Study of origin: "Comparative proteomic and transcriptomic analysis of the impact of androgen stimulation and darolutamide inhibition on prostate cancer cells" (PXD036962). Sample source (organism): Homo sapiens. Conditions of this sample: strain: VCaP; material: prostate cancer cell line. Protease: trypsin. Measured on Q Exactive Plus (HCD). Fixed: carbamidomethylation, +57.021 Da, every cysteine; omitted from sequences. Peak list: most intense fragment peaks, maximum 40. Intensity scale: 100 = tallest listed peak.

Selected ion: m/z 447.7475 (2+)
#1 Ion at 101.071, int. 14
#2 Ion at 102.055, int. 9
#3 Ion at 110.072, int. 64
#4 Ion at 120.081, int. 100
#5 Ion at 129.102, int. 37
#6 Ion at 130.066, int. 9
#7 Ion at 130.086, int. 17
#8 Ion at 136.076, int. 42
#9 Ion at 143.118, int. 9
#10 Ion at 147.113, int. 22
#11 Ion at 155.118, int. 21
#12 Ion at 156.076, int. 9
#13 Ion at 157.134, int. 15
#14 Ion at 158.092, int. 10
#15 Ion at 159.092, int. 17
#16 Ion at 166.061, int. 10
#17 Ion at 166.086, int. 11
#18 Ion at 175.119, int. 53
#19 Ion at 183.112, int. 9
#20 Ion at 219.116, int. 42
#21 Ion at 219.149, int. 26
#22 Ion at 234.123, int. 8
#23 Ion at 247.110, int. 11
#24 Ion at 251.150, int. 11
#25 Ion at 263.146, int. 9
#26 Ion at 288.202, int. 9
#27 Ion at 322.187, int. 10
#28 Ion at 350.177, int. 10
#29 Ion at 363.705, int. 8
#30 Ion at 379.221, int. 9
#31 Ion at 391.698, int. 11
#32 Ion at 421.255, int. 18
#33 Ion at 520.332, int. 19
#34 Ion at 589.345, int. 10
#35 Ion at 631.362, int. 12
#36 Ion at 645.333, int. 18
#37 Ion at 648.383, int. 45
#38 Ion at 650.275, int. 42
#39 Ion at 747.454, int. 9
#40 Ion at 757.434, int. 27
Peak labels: [(175.119, "y1 +R"), (322.187, "y2 +F"), (421.255, "y3 +V"), (520.332, "y4 +V"), (648.383, "y5 +Q"), (747.454, "y6 +V"), (247.110, "b2 +M[Oxidation]V"), (158.092, "y1-NH3"), (631.362, "y5-NH3"), (183.112, "b2-CH4SO"), (219.116, "a2"), (101.071, "immonium Q"), (120.081, "immonium F")]
Peptide: M[Oxidation]VQVVFR
Probability correct: 99%
Lower-ranked matches: none close
Mods: oxidation on M1
Monoisotopic mass: 893.4793 Da
Bonds covered: 6 of 6
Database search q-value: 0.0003
Taxon: Homo sapiens
Precursor neutral mass: 893.480 Da
Order taken from the database: none